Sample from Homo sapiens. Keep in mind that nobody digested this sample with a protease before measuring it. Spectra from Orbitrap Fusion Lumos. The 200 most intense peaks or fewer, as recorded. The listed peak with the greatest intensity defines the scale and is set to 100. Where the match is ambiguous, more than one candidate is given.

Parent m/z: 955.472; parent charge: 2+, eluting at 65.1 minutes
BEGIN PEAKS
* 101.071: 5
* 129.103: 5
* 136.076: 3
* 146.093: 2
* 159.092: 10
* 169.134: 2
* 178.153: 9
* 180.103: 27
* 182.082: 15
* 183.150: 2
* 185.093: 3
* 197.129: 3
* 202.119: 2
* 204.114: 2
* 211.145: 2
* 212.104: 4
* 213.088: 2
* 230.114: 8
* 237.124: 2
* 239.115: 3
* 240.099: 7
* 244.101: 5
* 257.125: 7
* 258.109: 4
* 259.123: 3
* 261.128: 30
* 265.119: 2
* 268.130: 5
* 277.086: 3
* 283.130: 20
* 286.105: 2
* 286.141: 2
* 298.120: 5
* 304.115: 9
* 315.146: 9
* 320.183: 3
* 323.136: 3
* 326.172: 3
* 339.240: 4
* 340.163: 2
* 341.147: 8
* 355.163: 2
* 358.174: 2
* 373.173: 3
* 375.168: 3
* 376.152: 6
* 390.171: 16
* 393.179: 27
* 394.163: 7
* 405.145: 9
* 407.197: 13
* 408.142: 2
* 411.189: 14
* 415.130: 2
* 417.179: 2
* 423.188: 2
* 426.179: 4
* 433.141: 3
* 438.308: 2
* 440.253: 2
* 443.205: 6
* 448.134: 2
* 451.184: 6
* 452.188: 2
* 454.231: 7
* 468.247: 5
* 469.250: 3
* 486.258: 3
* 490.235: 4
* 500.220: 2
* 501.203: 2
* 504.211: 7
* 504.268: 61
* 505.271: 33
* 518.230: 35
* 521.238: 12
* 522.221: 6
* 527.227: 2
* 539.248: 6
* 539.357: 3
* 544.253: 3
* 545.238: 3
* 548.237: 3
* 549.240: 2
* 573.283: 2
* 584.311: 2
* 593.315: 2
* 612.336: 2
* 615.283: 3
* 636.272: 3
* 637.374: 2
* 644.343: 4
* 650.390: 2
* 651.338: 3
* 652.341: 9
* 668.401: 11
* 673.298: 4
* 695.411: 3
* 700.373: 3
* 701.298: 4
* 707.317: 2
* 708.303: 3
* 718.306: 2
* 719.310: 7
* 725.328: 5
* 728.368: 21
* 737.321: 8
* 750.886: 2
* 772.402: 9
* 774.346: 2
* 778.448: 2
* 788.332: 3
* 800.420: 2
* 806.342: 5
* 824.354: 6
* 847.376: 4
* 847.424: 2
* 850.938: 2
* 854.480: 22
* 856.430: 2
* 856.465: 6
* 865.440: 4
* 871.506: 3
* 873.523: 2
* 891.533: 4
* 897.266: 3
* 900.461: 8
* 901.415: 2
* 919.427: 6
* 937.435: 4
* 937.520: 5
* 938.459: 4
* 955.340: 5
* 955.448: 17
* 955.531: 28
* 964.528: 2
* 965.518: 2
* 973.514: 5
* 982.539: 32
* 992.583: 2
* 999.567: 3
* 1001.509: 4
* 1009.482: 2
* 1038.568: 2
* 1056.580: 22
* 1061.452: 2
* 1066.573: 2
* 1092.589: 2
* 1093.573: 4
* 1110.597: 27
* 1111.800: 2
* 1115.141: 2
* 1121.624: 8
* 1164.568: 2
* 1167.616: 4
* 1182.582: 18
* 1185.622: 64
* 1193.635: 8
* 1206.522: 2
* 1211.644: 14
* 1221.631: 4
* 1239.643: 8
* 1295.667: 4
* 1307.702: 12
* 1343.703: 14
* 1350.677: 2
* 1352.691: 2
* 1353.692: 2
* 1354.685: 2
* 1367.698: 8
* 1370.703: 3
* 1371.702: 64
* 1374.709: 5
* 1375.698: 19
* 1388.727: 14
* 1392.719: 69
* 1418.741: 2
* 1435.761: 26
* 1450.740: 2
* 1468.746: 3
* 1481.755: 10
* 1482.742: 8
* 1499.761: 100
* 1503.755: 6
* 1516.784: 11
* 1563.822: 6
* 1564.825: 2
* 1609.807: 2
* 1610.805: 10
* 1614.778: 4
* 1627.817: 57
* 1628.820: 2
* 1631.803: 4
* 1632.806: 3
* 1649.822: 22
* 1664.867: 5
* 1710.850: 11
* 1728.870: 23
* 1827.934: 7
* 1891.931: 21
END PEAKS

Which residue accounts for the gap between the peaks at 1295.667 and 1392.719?
The residue mass of proline (P) is 97.053, which matches the gap of 97.052.

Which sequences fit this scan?
#1 LM[Oxidation]EQPIKVTEWQQTY (confident, 99%)

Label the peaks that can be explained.
y(1) at 182.082, y(2) at 283.130, y(3) at 411.189, y(4) at 539.248, y(5) at 725.328, y(9) at 1182.582, y(10) at 1295.667, y(11) at 1392.719, y(13) at 1649.822, b(2) at 261.128, b(3) at 390.171, b(4) at 518.230, b(5) at 615.283, b(6) at 728.368, b(7) at 856.465, b(9) at 1056.580, b(10) at 1185.622, b(10)++ at 593.315, b(11) at 1371.702, b(12) at 1499.761, b(13) at 1627.817, b(14) at 1728.870, y(2)-H2O at 265.119, y(3)-H2O at 393.179, y(3)-NH3 at 394.163, y(4)-H2O at 521.238, y(4)-NH3 at 522.221, y(5)-H2O at 707.317, y(5)-NH3 at 708.303, y(9)-H2O at 1164.568, y(11)-H2O at 1374.709, y(11)-NH3 at 1375.698, y(12)-NH3 at 1503.755, y(13)-H2O at 1631.803, b(2)-CH4SO at 197.129, b(3)-CH4SO at 326.172, b(4)-CH4SO at 454.231, b(4)-H2O at 500.220, b(4)-NH3 at 501.203, b(8)-CH4SO at 891.533, b(8)-H2O at 937.520, b(9)-CH4SO at 992.583, b(9)-H2O at 1038.568, b(10)-CH4SO at 1121.624, b(10)-H2O at 1167.616, b(10)-H2O++ at 584.311, b(11)-CH4SO at 1307.702, b(12)-CH4SO at 1435.761, b(12)-H2O at 1481.755, b(13)-CH4SO at 1563.822, b(13)-H2O at 1609.807, b(13)-NH3 at 1610.805, b(14)-CH4SO at 1664.867, b(14)-H2O at 1710.850, b(14)-NH3++ at 856.430, a(4) at 490.235, a(6) at 700.373, a(11) at 1343.703, internal PI-CO at 183.150, internal QT-CO at 202.119, internal PI at 211.145, internal QT-H2O at 212.104, internal QT at 230.114, internal EQ-H2O at 240.099, internal QQ at 257.125, internal EQ at 258.109, internal M[Oxidation]E at 277.086, internal WQ at 315.146, internal PIK at 339.240, internal QQT-H2O at 340.163, internal EQP at 355.163, internal QQT at 358.174, internal M[Oxidation]EQ at 405.145, internal TEW at 417.179, internal PIKV at 438.308, internal WQQ at 443.205, internal EQPI at 468.247, internal PIKVT at 539.357, internal WQQT at 544.253, internal TEWQ at 545.238, internal PIKVTE at 668.401, imm(Q) at 101.071, imm(Y) at 136.076, imm(W) at 159.092, internal EQPI isotope at 469.250, b(13)-CH4SO isotope at 1564.825, b(13) isotope at 1628.820, y(13)-H2O isotope at 1632.806

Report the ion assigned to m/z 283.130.
The peak at m/z 283.130 is assigned to y(2), which represents the last 2 residues (TY), charge 1+.

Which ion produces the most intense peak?
It is b(12) at m/z 1499.761: the first 12 residues (LMEQPIKVTEWQ), charge 1+.

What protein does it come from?
Junction plakoglobin (JUP, P14923), residues 6 to 20.

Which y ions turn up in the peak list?
y1, y2, y3, y4, y5, y9, y10, y11 and y13.